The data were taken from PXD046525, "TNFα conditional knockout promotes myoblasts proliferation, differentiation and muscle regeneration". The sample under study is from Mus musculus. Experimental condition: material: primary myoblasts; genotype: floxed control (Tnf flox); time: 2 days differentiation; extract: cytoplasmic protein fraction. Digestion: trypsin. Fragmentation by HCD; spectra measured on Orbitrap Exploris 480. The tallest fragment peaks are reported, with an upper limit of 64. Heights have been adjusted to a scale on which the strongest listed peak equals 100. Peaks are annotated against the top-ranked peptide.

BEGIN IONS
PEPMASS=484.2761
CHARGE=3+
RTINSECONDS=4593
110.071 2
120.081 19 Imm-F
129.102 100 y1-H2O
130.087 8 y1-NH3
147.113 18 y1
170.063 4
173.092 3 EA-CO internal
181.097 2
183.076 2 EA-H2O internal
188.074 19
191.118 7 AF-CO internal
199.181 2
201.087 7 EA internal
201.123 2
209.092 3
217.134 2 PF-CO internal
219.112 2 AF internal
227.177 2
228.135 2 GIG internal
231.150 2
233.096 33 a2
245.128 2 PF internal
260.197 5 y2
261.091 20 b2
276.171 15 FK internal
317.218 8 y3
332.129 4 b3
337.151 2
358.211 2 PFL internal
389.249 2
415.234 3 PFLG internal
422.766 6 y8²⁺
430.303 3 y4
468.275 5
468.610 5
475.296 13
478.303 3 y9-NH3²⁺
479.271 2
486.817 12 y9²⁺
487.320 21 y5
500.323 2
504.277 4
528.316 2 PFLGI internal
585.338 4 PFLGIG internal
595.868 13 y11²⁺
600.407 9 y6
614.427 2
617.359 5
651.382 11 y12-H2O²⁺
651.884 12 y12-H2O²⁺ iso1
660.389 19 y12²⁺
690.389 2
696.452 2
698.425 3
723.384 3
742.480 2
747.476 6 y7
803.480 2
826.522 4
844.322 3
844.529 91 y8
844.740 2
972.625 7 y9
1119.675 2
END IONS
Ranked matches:
#1 MEAFKPFLGIGLK (confidence 99%)
Modifications: none; Molecular formula: C70H111N15O16S; Calculated monoisotopic mass: 1449.8054 Da; From protein: Importin subunit beta-1 (Kpnb1, P70168); Organism: Mus musculus; Neutral mass: 1449.806 Da; Order not fixed by the main ion series: none